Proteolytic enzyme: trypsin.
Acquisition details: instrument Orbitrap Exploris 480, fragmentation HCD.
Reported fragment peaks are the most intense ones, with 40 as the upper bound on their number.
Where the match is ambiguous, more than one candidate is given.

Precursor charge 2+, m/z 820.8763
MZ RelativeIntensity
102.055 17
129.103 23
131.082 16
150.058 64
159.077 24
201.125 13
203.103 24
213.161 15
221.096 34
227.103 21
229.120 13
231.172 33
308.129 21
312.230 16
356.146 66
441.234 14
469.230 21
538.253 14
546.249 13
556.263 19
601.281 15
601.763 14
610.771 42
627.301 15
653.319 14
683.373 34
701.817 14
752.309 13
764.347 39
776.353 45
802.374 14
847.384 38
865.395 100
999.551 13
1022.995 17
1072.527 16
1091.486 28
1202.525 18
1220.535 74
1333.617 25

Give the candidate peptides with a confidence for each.
#1 IDDKEYTPEEISAM: 99%

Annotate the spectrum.
y1 150.058
y2 221.096
y3 308.129
y7 776.353
b2 229.120
b5 601.281
b6 764.347
b7 865.395
b9 1091.486
b9²⁺ 546.249
b10 1220.535
b10²⁺ 610.771
b11 1333.617
b7-H2O 847.384
b10-H2O 1202.525
b10-H2O²⁺ 601.763
b12-H2O²⁺ 701.817
a2 201.125
internal-SA-CO 131.082
internal-SA 159.077
internal-PE 227.103
internal-PEE 356.146
internal-PEEI 469.230
internal-PEEIS 556.263
internal-PEEISA 627.301
E immonium 102.055

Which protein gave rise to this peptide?
Chaperone protein DnaK (dnaK, A0A1M4T166, Desulfofundulus australicus), residues 81 to 94 (other genes whose proteins hold it: 1).

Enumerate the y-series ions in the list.
y1, y2, y3 and y7.